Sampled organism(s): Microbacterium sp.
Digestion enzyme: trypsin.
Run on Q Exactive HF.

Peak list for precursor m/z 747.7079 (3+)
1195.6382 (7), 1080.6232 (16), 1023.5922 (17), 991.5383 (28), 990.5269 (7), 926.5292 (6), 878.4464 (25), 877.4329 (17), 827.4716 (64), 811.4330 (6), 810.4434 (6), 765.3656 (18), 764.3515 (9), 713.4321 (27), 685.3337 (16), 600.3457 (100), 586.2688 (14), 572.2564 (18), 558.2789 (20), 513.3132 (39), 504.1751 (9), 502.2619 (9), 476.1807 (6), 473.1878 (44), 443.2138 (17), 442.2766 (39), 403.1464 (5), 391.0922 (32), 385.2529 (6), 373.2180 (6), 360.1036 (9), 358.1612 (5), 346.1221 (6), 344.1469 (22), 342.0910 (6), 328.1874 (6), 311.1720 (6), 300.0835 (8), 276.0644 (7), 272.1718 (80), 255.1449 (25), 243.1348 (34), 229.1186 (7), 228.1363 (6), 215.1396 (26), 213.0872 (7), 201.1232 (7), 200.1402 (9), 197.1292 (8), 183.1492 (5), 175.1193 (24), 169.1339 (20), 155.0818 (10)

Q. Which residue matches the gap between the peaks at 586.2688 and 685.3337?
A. The separation is 99.0649, consistent with valine (V) at residue mass 99.0684.

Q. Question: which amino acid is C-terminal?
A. It is arginine (R).

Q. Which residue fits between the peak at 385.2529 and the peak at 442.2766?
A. It works out to 57.0237, which fits glycine (G) (residue mass 57.0215).

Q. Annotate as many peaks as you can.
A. y1 (175.1193), y2 (272.1718), y3 (385.2529), y4 (442.2766), y5 (513.3132), y6 (600.3457), y7 (713.4321), y8 (827.4716), y9 (926.5292), y10 (1023.5922), y11 (1080.6232), y12 (1195.6382), b2 (243.1348), b3 (358.1612), b4 (473.1878), b5 (586.2688), b6 (685.3337), y2-NH3 (255.1449), y8-NH3 (810.4434), a2 (215.1396), a5 (558.2789), internal GP (155.0818), internal PV-CO (169.1339), internal PV (197.1292), internal NL-CO (200.1402), internal LS (201.1232), internal NL (228.1363), internal DI (229.1186), internal PVN (311.1720), internal DIV (328.1874), internal EDD-H2O (342.0910), internal DDI (344.1469), internal TED (346.1221), internal EDD (360.1036), internal TEDG (403.1464), internal DDIV (443.2138)

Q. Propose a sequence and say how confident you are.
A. IEDDIVMTEDGPVNLSAGIPR, probability 99%

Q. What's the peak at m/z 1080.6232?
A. The ion y11 gives the peak at m/z 1080.6232; it corresponds to the last 11 residues (GPVNLSAGIPR), charge 1+.